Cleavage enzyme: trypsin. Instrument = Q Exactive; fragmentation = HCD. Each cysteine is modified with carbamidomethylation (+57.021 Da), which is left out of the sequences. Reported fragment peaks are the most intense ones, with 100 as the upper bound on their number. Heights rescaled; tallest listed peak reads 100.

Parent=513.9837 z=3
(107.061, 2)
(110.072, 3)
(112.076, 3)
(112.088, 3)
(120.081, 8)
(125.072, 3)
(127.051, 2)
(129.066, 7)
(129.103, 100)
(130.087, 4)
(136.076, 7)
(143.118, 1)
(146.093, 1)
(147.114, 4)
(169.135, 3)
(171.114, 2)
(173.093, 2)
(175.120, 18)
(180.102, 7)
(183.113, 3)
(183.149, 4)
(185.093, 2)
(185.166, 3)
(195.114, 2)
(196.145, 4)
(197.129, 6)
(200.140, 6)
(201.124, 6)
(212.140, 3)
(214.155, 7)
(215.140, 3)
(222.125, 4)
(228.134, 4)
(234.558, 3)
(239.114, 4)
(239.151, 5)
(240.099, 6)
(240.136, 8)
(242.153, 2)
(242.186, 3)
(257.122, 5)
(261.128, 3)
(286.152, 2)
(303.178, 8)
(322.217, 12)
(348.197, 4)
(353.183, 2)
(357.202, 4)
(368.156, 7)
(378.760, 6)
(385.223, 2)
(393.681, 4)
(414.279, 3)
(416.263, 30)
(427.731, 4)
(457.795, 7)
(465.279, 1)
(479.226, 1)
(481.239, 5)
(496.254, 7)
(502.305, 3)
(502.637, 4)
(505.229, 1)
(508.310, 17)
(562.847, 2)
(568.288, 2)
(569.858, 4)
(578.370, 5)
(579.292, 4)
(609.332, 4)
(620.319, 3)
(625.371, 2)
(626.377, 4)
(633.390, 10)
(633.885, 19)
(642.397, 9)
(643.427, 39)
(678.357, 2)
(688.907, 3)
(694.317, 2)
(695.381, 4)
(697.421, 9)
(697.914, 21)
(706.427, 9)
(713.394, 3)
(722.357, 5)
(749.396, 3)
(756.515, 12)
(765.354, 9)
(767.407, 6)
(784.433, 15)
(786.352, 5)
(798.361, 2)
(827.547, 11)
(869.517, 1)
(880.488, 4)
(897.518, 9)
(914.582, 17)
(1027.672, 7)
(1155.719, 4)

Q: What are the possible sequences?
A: KQQQLSALKVLQR - firm

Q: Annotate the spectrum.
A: Imm-R-NH3 112.088 | y1 175.120 | internal LS-H2O 183.113 | internal LS 201.124 | internal QL-CO 214.155 | b2-H2O 239.151 | b2-NH3 240.136 | internal QL 242.153 | internal LK 242.186 | y2-NH3 286.152 | y2 303.178 | y5++ 322.217 | b6-H2O++ 348.197 | b6++ 357.202 | y6++ 378.760 | b3 385.223 | y7++ 414.279 | y3 416.263 | y8++ 457.795 | b4-NH3 496.254 | precursor-NH3+++ 508.310 | b10++ 562.847 | y10-NH3++ 569.858 | y10++ 578.370 | b5-NH3 609.332 | y11-H2O++ 633.390 | y11-NH3++ 633.885 | y11++ 642.397 | y5 643.427 | b6-H2O 695.381 | y12-H2O++ 697.421 | y12-NH3++ 697.914 | y12++ 706.427 | b6 713.394 | y6 756.515 | b7-NH3 767.407 | b7 784.433 | y7 827.547 | b8-NH3 880.488 | b8 897.518 | y8 914.582 | y9 1027.672 | y10 1155.719

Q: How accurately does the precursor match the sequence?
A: m/z (calc) = 513.9825; error = +2.3 ppm.